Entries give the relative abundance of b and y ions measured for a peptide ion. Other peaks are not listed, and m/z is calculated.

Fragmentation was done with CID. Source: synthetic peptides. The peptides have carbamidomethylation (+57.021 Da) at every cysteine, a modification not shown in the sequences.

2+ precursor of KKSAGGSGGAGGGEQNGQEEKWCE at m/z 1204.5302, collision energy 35
344.229 -- 1 <b3>;
415.266 -- 3 <b4>;
458.236 -- 1 <b12^2>;
472.288 -- 2 <b5>;
486.746 -- 1 <b13^2>;
494.170 -- 10 <y3>;
529.309 -- 5 <b6>;
615.297 -- 1 <b15^2>;
616.341 -- 7 <b7>;
622.265 -- 34 <y4>;
672.319 -- 1 <b16^2>;
673.363 -- 8 <b8>;
700.829 -- 2 <b17^2>;
730.384 -- 10 <b9>;
747.302 -- 1 <y12^2>;
751.308 -- 31 <y5>;
764.859 -- 3 <b18^2>;
801.421 -- 23 <b10>;
804.323 -- 1 <y14^2>;
829.380 -- 10 <b19^2>;
858.443 -- 14 <b11>;
868.352 -- 2 <y16^2>;
880.351 -- 18 <y6>;
893.901 -- 24 <b20^2>;
915.464 -- 16 <b12>;
940.379 -- 8 <y18^2>;
957.949 -- 61 <b21^2>;
968.890 -- 8 <y19^2>;
972.486 -- 10 <b13>;
997.401 -- 5 <y20^2>;
1008.409 -- 3 <y7>;
1032.919 -- 15 <y21^2>;
1050.988 -- 89 <b22^2>;
1065.431 -- 35 <y8>;
1076.435 -- 27 <y22^2>;
1101.528 -- 54 <b14>;
1131.004 -- 100 <b23^2>;
1140.483 -- 80 <y23^2>;
1179.474 -- 17 <y9>;
1229.587 -- 23 <b15>;
1307.532 -- 11 <y10>;
1343.630 -- 42 <b16>;
1400.651 -- 14 <b17>;
1436.575 -- 4 <y11>;
1493.596 -- 13 <y12>;
1528.710 -- 27 <b18>;
1550.618 -- 14 <y13>;
1607.639 -- 34 <y14>;
1657.752 -- 41 <b19>;
1678.676 -- 8 <y15>;
1735.698 -- 12 <y16>;
1786.795 -- 41 <b20>;
1792.719 -- 14 <y17>;
1879.751 -- 8 <y18>;
1914.890 -- 19 <b21>;
1936.773 -- 8 <y19>;
1993.794 -- 12 <y20>

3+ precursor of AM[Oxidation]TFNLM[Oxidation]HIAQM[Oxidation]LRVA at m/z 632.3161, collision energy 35
189.123 -- 1 <y2>;
219.080 -- 5 <b2>;
229.658 -- 1 <y4^2>;
303.176 -- 1 <y5^2>;
320.127 -- 2 <b3>;
345.224 -- 3 <y3>;
367.205 -- 1 <y6^2>;
402.723 -- 1 <y7^2>;
458.309 -- 4 <y4>;
459.266 -- 2 <y8^2>;
467.196 -- 1 <b4>;
489.712 -- 1 <b8^2>;
527.795 -- 3 <y9^2>;
546.254 -- 3 <b9^2>;
581.239 -- 6 <b5>;
581.773 -- 6 <b10^2>;
601.313 -- 9 <y10^2>;
605.344 -- 60 <y5>;
645.802 -- 1 <b11^2>;
657.855 -- 5 <y11^2>;
694.323 -- 1 <b6>;
714.876 -- 18 <y12^2>;
719.320 -- 4 <b12^2>;
733.403 -- 8 <y6>;
775.862 -- 2 <b13^2>;
788.410 -- 28 <y13^2>;
804.440 -- 11 <y7>;
838.934 -- 100 <y14^2>;
841.358 -- 1 <b7>;
853.912 -- 11 <b14^2>;
903.447 -- 3 <b15^2>;
912.452 -- 1 <y15^2>;
917.524 -- 2 <y8>;
978.417 -- 1 <b8>;
1054.583 -- 1 <y9>;
1091.501 -- 1 <b9>;
1162.538 -- 1 <b10>;
1201.618 -- 1 <y10>;
1290.597 -- 1 <b11>;
1314.702 -- 1 <y11>;
1428.745 -- 1 <y12>

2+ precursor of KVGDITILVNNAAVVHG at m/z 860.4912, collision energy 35
285.192 -- 1 <b3>;
312.167 -- 9 <y3>;
391.201 -- 3 <y8^2>;
400.219 -- 17 <b4>;
411.235 -- 5 <y4>;
420.763 -- 2 <b8^2>;
470.297 -- 24 <b9^2>;
482.272 -- 13 <y5>;
497.277 -- 10 <y10^2>;
513.303 -- 12 <b5>;
527.319 -- 7 <b10^2>;
553.309 -- 6 <y6>;
553.819 -- 6 <y11^2>;
584.340 -- 10 <b11^2>;
614.351 -- 11 <b6>;
619.859 -- 5 <b12^2>;
655.377 -- 13 <b13^2>;
667.352 -- 6 <y7>;
704.912 -- 14 <b14^2>;
718.399 -- 4 <y14^2>;
727.435 -- 29 <b7>;
754.446 -- 7 <b15^2>;
781.395 -- 36 <y8>;
796.444 -- 48 <y16^2>;
822.975 -- 100 <b16^2>;
840.519 -- 18 <b8>;
880.464 -- 16 <y9>;
939.587 -- 17 <b9>;
993.548 -- 51 <y10>;
1053.630 -- 6 <b10>;
1106.632 -- 18 <y11>;
1167.673 -- 4 <b11>;
1207.679 -- 21 <y12>;
1238.710 -- 5 <b12>;
1309.747 -- 7 <b13>;
1320.763 -- 20 <y13>;
1408.816 -- 23 <b14>;
1492.812 -- 5 <y15>;
1507.884 -- 29 <b15>;
1591.880 -- 3 <y16>